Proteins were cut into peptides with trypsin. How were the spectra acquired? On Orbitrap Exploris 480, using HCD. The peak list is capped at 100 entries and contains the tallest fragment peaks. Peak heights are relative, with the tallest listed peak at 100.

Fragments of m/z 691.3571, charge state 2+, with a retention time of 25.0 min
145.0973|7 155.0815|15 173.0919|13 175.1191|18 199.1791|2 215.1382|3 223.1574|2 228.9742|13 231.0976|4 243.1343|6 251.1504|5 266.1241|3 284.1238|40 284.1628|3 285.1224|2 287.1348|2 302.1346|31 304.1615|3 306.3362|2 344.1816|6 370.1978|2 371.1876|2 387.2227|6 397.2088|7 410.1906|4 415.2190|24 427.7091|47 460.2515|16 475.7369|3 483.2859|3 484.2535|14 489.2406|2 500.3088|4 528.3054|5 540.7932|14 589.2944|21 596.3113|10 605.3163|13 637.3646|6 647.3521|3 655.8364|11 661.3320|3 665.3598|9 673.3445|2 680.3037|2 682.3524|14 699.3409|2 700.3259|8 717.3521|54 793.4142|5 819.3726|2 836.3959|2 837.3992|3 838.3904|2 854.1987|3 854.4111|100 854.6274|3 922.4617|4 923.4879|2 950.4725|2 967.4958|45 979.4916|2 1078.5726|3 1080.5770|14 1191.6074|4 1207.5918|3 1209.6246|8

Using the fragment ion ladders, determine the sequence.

Neutral mass 1380.700 Da (precursor m/z 691.3571, 2+).

Reading the y ions from the C-terminus, with water plus a proton (19.018) as the start:
y1 175.1191: +156.1013 = R
y2 304.1615: +129.0424 = E
y(n) 460.2515: +156.0900 = maybe R, or G + V; order not shown
y(n) 589.2944: +129.0429 = E
y(n) 717.3521: +128.0577 = Q
y(n) 854.4111: +137.0590 = H
y(n) 967.4958: +113.0847 = L/I
y(n) 1080.5770: +113.0812 = L/I
y(n) 1209.6246: +129.0476 = E
Step from the last y ion to MH+: 172.08 = maybe A + T; order not shown

b series, N-terminal end first, starting from the mass of a proton (1.007):
b2 173.0919: +172.0846 = maybe A + T; order not shown
b3 302.1346: +129.0427 = E
b4 415.2190: +113.0844 = L/I
b5 528.3054: +113.0864 = L/I
b6 665.3598: +137.0544 = H
b7 793.4142: +128.0544 = Q
b8 922.4617: +129.0475 = E
b9 979.4916: +57.0299 = G
b11 1207.5918: +228.1002 = maybe D + L/I, or E + V, or M + P, or N + N; order not shown
Interval from the last b ion to the full peptide (MH+ less H2O): 156.10 = R

Across the two ladders, b 979.4916 to the complement of y 304.1615: 99.06 = V

These steps get as far as [gap 172.0846]ELLHQEGVER, leaving the gaps open. Each L may be isoleucine.

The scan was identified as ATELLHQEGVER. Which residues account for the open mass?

172.0846: AT, 172.085 by calculation
Its calculated mass is 1380.700 Da, and the precursor gives 1380.700.

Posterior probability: 99%
What each peak is:
mz,ion
145.0973,a2
155.0815,b2-H2O
173.0919,b2
175.1191,y1
215.1382,int(EL-CO)
223.1574,int(LH-CO)
231.0976,int(TE)
243.1343,int(EL)
251.1504,int(LH)
266.1241,int(HQ)
284.1238,b3-H2O
287.1348,y2-NH3
302.1346,b3
304.1615,y2
344.1816,int(TEL)
387.2227,a4
415.2190,b4
427.7091,y7^2
460.2515,y4
475.7369,y8-NH3^2
484.2535,y8^2
500.3088,a5
528.3054,b5
540.7932,y9^2
589.2944,y5
596.3113,y10-H2O^2
605.3163,y10^2
637.3646,a6
647.3521,b6-H2O
655.8364,y11^2
665.3598,b6
682.3524,p-H2O^2
699.3409,y6-H2O
700.3259,y6-NH3
717.3521,y6
793.4142,b7
836.3959,y7-H2O
854.4111,y7
922.4617,b8
950.4725,y8-NH3
967.4958,y8
979.4916,b9
1080.5770,y9
1191.6074,y10-H2O
1207.5918,b11
1209.6246,y10